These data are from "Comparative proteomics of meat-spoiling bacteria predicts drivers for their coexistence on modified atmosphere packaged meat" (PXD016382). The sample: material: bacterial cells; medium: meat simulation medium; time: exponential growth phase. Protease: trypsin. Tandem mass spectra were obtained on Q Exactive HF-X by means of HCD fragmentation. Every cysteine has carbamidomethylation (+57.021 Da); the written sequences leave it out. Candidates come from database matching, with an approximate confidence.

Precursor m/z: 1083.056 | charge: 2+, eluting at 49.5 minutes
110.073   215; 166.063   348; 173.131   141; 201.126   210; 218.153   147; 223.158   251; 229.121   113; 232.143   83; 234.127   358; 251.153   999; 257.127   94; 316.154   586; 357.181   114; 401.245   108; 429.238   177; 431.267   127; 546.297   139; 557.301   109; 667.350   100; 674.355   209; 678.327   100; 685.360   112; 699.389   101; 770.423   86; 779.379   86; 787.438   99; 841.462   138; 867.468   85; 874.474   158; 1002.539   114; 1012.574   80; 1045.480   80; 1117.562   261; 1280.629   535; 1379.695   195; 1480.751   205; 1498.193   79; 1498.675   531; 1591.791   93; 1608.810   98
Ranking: {"SIDLQQTVYDQSIQDNVAK": 0.99}
Theoretical neutral mass: 2164.0648 Da; Cleavages seen: 15 of 18; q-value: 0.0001; Precursor neutral mass: 2164.097 Da; Stretches of unproven order: S1-I2, N16-V17, A18-K19
Ion assignments:
110.073   215 "unknown"; 166.063   348 "unknown"; 173.131   141 "a2"; 201.126   210 "b2"; 218.153   147 "y2"; 223.158   251 "unknown"; 229.121   113 "ID internal"; 232.143   83 "unknown"; 234.127   358 "unknown"; 251.153   999 "unknown"; 257.127   94 "QQ internal"; 316.154   586 "b3"; 357.181   114 "DLQ internal"; 401.245   108 "a4"; 429.238   177 "b4"; 431.267   127 "y4"; 546.297   139 "y5"; 557.301   109 "b5"; 667.350   100 "b6-H2O"; 674.355   209 "y6"; 678.327   100 "unknown"; 685.360   112 "b6"; 699.389   101 "unknown"; 770.423   86 "unknown"; 779.379   86 "unknown"; 787.438   99 "y7"; 841.462   138 "unknown"; 867.468   85 "b8-H2O"; 874.474   158 "y8"; 1002.539   114 "y9"; 1012.574   80 "unknown"; 1045.480   80 "unknown"; 1117.562   261 "y10"; 1280.629   535 "y11"; 1379.695   195 "y12"; 1480.751   205 "y13"; 1498.193   79 "unknown"; 1498.675   531 "unknown"; 1591.791   93 "y14-NH3"; 1608.810   98 "y14"